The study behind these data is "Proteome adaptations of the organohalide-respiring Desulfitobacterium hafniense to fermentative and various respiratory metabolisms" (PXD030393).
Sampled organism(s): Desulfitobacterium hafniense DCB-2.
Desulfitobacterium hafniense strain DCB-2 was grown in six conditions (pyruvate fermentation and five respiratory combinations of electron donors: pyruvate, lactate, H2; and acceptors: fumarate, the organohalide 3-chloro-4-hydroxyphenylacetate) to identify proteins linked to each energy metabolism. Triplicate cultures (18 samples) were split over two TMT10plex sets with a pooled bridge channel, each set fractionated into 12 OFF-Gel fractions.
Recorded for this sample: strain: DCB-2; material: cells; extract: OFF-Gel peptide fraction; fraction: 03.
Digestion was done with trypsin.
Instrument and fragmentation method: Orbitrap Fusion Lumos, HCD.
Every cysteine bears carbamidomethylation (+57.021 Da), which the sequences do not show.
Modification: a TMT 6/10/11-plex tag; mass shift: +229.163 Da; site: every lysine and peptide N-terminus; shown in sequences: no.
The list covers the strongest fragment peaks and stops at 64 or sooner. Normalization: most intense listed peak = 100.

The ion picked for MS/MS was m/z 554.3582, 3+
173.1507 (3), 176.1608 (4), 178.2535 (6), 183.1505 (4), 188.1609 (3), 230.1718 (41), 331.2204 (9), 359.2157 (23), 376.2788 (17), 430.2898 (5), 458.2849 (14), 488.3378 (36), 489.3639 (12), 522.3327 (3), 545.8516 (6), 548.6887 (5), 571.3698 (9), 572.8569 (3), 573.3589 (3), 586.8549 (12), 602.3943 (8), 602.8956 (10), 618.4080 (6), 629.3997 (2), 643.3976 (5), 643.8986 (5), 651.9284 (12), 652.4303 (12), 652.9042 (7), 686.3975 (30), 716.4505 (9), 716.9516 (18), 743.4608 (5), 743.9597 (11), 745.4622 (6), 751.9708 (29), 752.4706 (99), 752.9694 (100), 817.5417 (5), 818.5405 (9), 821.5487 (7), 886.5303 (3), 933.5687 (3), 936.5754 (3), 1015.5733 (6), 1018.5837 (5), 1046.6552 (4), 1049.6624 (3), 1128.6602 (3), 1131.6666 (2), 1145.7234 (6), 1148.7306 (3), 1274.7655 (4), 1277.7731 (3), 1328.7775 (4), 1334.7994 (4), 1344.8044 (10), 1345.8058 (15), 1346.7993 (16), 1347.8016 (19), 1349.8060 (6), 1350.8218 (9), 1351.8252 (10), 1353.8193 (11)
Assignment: EVIDKEIK [0.99]
Calculated monoisotopic mass: 1660.0380 Da; Bonds covered: 7 of 7; Protein: Small ribosomal subunit protein uS13 (rpsM, B8G1Z1); Residues: 58-65; Protein's organism: Desulfitobacterium hafniense; Neutral mass: 1660.053 Da; Residues the ladder does not order: none
Peak assignments: whole tag = 230.1718, a1 = 331.2204, b1 = 359.2157, y1 = 376.2788, a2 = 430.2898, b2 = 458.2849, y4++ = 488.3378, y2 = 489.3639, b5++ = 522.3327, y5++ = 545.8516, b3 = 571.3698, b6++ = 586.8549, y6++ = 602.3943, y6++ iso1 = 602.8956, y3 = 618.4080, b7++ = 643.3976, b7++ iso1 = 643.8986, y7++ = 651.9284, y7++ iso1 = 652.4303, b4 = 686.3975